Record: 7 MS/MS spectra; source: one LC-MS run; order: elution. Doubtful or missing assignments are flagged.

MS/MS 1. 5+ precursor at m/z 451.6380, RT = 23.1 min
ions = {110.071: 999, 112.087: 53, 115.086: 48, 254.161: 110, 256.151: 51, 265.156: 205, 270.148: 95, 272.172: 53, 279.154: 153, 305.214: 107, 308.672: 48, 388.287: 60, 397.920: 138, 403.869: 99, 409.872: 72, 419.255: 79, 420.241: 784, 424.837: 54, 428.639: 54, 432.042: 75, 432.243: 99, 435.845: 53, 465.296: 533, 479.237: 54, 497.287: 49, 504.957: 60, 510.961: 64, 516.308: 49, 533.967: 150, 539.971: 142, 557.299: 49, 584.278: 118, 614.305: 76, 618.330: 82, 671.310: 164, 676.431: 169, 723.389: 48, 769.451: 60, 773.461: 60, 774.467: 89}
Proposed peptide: (tmtpro)-DHSSSRPSS(ph)PRPQK(tmtpro), probability 0.75
Precursor neutral mass: 2253.154 Da
Marked peaks:
imm H: 110.071
imm R-NH3: 112.087
int. RP: 254.161
b2-H2O^2: 270.148
b2^2: 279.154
tag ion: 305.214
b1: 420.241
parent-H3PO4^5: 432.042
parent-H3PO4^5 iso1: 432.243
y5^2: 465.296
b6-NH3^2: 479.237
b2: 557.299
b9-H3PO4^2: 614.305
y3: 676.431

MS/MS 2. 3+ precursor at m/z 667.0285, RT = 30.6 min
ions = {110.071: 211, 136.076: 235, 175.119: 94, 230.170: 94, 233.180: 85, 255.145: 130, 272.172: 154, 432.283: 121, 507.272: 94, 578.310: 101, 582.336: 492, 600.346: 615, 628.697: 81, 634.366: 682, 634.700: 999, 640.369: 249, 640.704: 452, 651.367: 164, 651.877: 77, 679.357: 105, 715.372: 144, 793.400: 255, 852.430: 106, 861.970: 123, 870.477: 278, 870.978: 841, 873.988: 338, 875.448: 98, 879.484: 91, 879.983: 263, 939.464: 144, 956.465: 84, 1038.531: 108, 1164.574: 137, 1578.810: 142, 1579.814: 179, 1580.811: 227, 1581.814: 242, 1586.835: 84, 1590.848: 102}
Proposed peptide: (tmtpro)-K(tmtpro)GS(ph)VSHDTVQPR, probability 0.99
Modifications: a TMTpro tag on the N-terminus, a TMTpro tag on K1 and phosphorylation on S3; Mass error: +4.6 ppm; Matched intensity: 47%; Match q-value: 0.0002; Precursor neutral mass: 1998.064 Da
Marked peaks:
imm H: 110.071
y1: 175.119
y2-NH3: 255.145
y2: 272.172
b3-H3PO4^2: 432.283
y5-H2O: 582.336
y5: 600.346
parent-H3PO4^3: 634.366
parent-H3PO4^3 iso1: 634.700
y6: 715.372
y7: 852.430
y8: 939.464
y9: 1038.531
y11-H3PO4: 1164.574
b9-H2O: 1581.814

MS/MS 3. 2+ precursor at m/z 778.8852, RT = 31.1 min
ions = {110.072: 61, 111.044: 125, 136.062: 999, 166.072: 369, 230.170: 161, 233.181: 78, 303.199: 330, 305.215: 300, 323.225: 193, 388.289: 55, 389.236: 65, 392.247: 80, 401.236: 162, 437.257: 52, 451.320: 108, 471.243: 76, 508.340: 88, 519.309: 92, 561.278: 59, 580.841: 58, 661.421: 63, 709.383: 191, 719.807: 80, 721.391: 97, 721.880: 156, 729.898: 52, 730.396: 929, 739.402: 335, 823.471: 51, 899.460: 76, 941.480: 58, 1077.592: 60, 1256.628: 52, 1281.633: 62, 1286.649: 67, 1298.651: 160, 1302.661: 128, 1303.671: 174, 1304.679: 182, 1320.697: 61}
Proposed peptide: (tmtpro)-SMNS(ph)TGSGK(tmtpro), probability 0.45; else (tmtpro)-SMNSTGS(ph)GK(tmtpro), probability 0.25; else (tmtpro)-SMNST(ph)GSGK(tmtpro), probability 0.20
Precursor neutral mass: 1555.756 Da
Marked peaks for the leading candidate:
tag ion: 305.215
b1: 392.247
y1: 451.320
y2: 508.340
parent-H3PO4^2: 729.898

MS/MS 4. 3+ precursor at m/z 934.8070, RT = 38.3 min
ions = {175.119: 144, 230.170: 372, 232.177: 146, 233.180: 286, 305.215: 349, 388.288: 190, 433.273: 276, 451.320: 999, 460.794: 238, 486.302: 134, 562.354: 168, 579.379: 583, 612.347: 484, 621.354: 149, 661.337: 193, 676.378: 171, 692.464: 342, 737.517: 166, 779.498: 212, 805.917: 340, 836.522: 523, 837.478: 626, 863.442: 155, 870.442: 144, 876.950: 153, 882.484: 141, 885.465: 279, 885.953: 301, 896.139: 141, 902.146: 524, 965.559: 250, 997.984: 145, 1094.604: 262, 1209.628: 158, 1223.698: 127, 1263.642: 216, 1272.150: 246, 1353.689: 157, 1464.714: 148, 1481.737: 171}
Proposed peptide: (tmtpro)-K(tmtpro)NS(ph)STDQGSDEEGSLQK(tmtpro), probability 0.90
Modifications: a TMTpro tag on the N-terminus, a TMTpro tag on K1, phosphorylation on S3 and a TMTpro tag on K17; Mass error: +3.2 ppm; Matched intensity: 62%; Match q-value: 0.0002; Precursor neutral mass: 2801.399 Da
Marked peaks:
tag ion: 305.215
y1: 451.320
b3-H3PO4^2: 460.794
y2-NH3: 562.354
y2: 579.379
b6-H3PO4^2: 612.347
b6^2: 661.337
b7-H3PO4^2: 676.378
y3: 692.464
b1: 737.517
y4: 779.498
b10-H3PO4^2: 805.917
y5: 836.522
b11-H3PO4^2: 870.442
parent-H3PO4^3: 902.146
y6: 965.559
y7: 1094.604
y8: 1209.628
b6-H3PO4: 1223.698
y10: 1353.689
y11-NH3: 1464.714
y11: 1481.737

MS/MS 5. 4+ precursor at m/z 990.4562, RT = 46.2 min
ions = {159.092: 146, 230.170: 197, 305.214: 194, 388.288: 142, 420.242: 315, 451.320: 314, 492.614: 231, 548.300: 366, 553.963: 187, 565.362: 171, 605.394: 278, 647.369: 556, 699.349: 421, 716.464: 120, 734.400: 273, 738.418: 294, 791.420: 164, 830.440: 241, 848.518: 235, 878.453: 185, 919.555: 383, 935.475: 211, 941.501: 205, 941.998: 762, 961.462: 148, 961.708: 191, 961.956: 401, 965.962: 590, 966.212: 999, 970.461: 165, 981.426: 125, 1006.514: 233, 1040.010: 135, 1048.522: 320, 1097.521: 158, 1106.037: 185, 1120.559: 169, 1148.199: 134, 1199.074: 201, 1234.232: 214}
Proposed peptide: (tmtpro)-DQVSGSGANNTEWDTGYDS(ph)DERRDAPSVNK(tmtpro), probability 0.95
Modifications: a TMTpro tag on the N-terminus, phosphorylation on S19 and a TMTpro tag on K30; Mass error: +1.4 ppm; Matched intensity: 64%; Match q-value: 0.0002; Precursor neutral mass: 3957.796 Da
Marked peaks:
imm W: 159.092
tag ion: 305.214
b1: 420.242
y1: 451.320
y10^3: 492.614
b2: 548.300
y2: 565.362
b3: 647.369
b4: 734.400
y10^2: 738.418
b5: 791.420
y12-H3PO4^2: 830.440
y5: 848.518
b6: 878.453
y6: 919.555
b7: 935.475
parent-H3PO4^4: 965.962
parent-H3PO4^4 iso1: 966.212
b8: 1006.514
y16-H3PO4^2: 1048.522
y17-H3PO4^2: 1106.037
b9: 1120.559
y18-H3PO4^2: 1199.074

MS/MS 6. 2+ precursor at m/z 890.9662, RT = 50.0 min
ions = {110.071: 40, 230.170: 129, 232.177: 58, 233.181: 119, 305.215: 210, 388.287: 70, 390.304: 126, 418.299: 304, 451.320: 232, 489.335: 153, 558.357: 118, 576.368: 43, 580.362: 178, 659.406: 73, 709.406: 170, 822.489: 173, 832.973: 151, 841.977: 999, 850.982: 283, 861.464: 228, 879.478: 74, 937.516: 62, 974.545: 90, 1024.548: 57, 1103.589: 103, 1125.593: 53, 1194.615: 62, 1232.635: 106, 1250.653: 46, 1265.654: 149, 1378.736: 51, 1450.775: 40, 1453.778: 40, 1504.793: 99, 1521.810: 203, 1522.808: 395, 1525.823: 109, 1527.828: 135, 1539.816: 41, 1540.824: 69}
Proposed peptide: (tmtpro)-LAS(ph)TSDIEEK(tmtpro), probability 0.60; else (tmtpro)-LAST(ph)SDIEEK(tmtpro), probability 0.35
Precursor neutral mass: 1779.918 Da
Marked peaks for the leading candidate:
tag ion: 305.215
a1: 390.304
b1: 418.299
y1: 451.320
b2: 489.335
b3-H3PO4: 558.357
y2: 580.362
b4-H3PO4: 659.406
y3: 709.406
y4: 822.489
parent-H3PO4^2: 841.977
b6-H3PO4: 861.464
y5: 937.516
b7-H3PO4: 974.545
y6: 1024.548
b8-H3PO4: 1103.589
y7: 1125.593
y8-H3PO4: 1194.615
b9-H3PO4: 1232.635
y9-H3PO4: 1265.654

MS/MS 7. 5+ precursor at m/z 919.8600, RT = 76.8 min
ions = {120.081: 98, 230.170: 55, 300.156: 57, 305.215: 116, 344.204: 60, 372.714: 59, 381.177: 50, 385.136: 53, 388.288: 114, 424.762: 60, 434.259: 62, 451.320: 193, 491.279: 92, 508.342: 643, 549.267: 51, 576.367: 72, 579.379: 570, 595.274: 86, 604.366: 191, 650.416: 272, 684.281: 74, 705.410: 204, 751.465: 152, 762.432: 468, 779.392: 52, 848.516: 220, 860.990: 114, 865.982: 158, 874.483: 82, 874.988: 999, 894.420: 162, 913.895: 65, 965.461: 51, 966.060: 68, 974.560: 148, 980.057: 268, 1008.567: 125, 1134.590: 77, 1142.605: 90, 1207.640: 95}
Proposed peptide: (tmtpro)-EGITGPPADSSK(tmtpro)PIGPDDAIDALSSDFTC(cam)GS(ph)PTAAGK(tmtpro), probability 0.98
Modifications: a TMTpro tag on the N-terminus, a TMTpro tag on K12, carbamidomethylation on C29, phosphorylation on S31 and a TMTpro tag on K37; Mass error: +0.6 ppm; Matched intensity: 85%; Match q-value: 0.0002; Precursor neutral mass: 4594.264 Da
Marked peaks:
imm F: 120.081
int. DAI: 300.156
tag ion: 305.215
int. PPAD: 381.177
int. GPDD: 385.136
y6^2: 424.762
b1: 434.259
y1: 451.320
b2: 491.279
y2: 508.342
a3: 576.367
y3: 579.379
int. PIGPDD: 595.274
b3: 604.366
y4: 650.416
b4: 705.410
y5: 751.465
b5: 762.432
y6: 848.516
b12-H2O^2: 865.982
b12^2: 874.988
y8-H3PO4: 974.560
b14^2: 980.057
b15^2: 1008.567
y9-H3PO4: 1134.590
b9: 1142.605
b19^2: 1207.640

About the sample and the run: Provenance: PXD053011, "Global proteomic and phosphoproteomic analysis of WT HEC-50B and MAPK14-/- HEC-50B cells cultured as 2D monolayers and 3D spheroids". The sample was sourced from Homo sapiens. The study asks how 3D spheroid culture, which mimics malignant peritoneal effusion, changes the proteome and phosphoproteome of high grade endometrial carcinoma cells, and whether the kinase MAPK14 (p38a) is needed for these changes. Wild type and MAPK14 knockout HEC-50B cells were grown as 2D monolayers or 3D spheroids for 12 days in biological triplicate, then TMTpro 16plex labelled and pooled. These runs are the phosphopeptide-enriched fractions of the pooled plex. The sample: strain: HEC-50B; material: cells; time: 12 days culture; extract: phosphopeptides (Fe-NTA enrichment); mixed conditions: wild type and MAPK14 knockout, 2D monolayer and 3D spheroid; fraction: 4. enzyme=trypsin. Mass spectrometer: Orbitrap Exploris 480. Fragmentation method: HCD.